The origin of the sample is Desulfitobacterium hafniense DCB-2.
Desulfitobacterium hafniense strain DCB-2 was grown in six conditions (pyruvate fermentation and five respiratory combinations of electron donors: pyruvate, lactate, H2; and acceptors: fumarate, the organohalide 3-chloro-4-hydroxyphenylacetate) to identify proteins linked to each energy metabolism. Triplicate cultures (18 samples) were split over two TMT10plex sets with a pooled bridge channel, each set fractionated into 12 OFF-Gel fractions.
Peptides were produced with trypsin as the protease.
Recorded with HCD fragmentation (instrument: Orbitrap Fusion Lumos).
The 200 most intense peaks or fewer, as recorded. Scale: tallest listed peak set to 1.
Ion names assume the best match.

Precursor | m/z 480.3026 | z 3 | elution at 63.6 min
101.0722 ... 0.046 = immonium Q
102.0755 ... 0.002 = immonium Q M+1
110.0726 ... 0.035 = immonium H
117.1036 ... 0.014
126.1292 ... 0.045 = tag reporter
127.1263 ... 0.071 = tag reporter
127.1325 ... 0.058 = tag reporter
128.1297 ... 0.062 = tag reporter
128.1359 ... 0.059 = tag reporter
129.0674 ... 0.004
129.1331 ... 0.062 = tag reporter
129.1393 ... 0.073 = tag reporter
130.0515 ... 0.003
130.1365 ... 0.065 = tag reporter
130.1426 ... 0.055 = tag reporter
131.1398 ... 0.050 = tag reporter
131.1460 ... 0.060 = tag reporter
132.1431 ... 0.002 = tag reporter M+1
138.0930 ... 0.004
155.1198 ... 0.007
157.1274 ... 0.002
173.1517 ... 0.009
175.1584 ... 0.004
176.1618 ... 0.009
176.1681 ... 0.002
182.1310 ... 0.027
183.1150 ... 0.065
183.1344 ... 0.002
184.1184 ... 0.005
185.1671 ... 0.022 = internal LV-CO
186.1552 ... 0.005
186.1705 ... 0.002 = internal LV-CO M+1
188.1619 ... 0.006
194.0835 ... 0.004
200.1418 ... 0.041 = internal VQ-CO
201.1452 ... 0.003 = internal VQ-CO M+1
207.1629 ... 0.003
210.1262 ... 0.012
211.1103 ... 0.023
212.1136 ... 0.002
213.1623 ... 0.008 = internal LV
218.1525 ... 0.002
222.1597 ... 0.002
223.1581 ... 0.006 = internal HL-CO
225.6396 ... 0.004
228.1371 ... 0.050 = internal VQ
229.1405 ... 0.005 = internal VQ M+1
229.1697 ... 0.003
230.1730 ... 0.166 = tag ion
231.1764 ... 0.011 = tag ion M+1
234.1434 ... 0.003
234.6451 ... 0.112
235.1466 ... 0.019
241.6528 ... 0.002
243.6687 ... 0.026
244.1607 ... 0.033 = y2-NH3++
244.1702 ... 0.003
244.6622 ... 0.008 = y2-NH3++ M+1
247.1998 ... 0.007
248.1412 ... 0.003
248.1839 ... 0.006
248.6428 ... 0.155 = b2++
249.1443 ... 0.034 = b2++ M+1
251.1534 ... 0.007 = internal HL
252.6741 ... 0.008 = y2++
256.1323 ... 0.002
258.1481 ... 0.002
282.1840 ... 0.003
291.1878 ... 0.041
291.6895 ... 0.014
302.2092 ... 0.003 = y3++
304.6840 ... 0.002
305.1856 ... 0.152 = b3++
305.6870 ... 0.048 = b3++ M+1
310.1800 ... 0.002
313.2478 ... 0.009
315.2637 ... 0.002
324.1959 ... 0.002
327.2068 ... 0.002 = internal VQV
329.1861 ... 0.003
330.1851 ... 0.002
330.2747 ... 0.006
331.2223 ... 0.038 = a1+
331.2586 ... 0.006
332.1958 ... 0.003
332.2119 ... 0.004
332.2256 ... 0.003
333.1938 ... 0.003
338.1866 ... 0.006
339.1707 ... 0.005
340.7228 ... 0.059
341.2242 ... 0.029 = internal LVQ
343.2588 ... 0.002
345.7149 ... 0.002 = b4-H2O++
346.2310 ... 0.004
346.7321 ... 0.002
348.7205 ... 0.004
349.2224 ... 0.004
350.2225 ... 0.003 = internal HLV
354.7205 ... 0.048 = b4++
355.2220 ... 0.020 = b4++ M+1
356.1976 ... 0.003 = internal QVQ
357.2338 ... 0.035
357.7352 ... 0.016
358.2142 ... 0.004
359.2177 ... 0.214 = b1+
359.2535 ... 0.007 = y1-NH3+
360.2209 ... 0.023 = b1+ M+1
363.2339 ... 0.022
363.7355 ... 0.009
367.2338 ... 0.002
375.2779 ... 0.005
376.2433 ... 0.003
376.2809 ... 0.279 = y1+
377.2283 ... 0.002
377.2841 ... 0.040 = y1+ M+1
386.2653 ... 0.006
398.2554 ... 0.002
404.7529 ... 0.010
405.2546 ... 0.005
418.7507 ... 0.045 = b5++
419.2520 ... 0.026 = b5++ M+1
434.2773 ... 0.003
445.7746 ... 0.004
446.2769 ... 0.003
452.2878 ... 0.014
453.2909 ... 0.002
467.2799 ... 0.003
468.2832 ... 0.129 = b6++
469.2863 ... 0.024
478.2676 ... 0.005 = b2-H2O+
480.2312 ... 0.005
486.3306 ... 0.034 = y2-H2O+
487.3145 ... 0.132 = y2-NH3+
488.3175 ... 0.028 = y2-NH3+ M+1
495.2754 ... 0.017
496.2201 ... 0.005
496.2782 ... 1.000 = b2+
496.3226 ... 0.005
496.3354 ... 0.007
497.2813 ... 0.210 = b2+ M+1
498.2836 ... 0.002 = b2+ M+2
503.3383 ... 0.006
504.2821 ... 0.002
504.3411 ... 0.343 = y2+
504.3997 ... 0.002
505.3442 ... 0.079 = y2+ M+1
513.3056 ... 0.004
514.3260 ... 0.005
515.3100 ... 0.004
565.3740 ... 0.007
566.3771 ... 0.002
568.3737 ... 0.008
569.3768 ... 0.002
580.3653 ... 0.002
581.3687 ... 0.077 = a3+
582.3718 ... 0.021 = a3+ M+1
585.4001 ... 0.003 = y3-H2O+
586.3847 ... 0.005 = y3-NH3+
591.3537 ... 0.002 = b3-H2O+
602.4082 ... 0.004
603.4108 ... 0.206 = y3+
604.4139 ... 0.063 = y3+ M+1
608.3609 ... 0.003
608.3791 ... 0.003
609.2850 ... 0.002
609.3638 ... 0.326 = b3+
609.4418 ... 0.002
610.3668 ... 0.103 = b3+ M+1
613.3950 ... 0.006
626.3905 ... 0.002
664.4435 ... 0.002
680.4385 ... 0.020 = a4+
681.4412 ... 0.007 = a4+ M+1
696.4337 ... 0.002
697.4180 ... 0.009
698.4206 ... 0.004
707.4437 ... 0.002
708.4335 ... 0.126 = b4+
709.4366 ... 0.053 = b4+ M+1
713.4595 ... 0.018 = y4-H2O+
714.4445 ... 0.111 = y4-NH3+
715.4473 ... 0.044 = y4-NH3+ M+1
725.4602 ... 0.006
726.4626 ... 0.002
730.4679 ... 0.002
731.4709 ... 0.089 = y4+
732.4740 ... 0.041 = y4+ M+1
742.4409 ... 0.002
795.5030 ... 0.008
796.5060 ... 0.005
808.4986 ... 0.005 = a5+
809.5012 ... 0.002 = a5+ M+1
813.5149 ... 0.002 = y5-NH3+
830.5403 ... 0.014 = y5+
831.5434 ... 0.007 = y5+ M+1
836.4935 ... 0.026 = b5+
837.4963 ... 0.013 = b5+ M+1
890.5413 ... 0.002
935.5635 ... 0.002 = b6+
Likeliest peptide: (tmt)-EHLVQVQK(tmt)
How sure: confident, 99%
Mods: a TMT 6/10/11-plex tag on the N-terminus and a TMT 6/10/11-plex tag on K8; Elemental formula: C59[13C]8H113N15[15N]2O17; Calculated mass: 1437.8709 Da; Cleavages seen: 7 of 7; Protein: Efflux transporter, RND family, MFP subunit (Dhaf_3233, B8G1J9); Residues: 35-42; Neutral mass: 1437.886 Da; Order not fixed by the main ion series: none